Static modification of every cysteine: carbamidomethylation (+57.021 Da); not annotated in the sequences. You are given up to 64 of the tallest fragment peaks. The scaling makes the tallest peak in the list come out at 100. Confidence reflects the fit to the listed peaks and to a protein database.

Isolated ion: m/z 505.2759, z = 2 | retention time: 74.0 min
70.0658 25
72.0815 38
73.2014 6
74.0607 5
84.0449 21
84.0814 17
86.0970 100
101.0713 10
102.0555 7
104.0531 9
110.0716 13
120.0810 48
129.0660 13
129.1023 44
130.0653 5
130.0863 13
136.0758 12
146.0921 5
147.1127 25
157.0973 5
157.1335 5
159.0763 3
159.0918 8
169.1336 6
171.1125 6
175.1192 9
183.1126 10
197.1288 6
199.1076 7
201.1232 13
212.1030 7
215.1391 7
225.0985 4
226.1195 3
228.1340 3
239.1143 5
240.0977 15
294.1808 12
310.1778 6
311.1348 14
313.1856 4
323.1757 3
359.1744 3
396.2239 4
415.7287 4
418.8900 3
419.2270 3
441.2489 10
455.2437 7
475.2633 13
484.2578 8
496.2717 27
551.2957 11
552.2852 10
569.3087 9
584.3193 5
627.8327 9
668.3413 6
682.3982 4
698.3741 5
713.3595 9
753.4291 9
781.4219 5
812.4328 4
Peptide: QQAIQFFK
Certainty: 99%
Modified residues: none
Intensity explained: 55%
Bond coverage: 6 of 7
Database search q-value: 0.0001
Organism: Nematostella vectensis
Order not shown by the fragments: none
Identified fragments: 84.04 [imm(Q-NH3)] | 84.08 [imm(K-NH3)] | 86.10 [imm(L/I)] | 101.07 [a_1] | 120.08 [imm(F)] | 129.10 [y_1-H2O] | 130.09 [y_1-NH3] | 147.11 [y_1] | 239.11 [b_2-H2O] | 240.10 [b_2-NH3] | 294.18 [y_2] | 311.13 [b_3-NH3] | 313.19 [internal-QAI] | 441.25 [b_4] | 496.27 [prec-H2O++] | 551.30 [b_5-H2O] | 552.29 [b_5-NH3] | 569.31 [b_5] | 682.40 [y_5] | 698.37 [b_6-H2O] | 753.43 [y_6]

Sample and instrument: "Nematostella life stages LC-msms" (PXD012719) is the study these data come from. The sample material stems from Nematostella vectensis. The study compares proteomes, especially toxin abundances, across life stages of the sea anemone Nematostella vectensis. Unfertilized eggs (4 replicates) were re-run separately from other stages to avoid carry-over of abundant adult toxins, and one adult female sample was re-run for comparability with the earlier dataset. The protease here was trypsin. Setup: Q Exactive, HCD.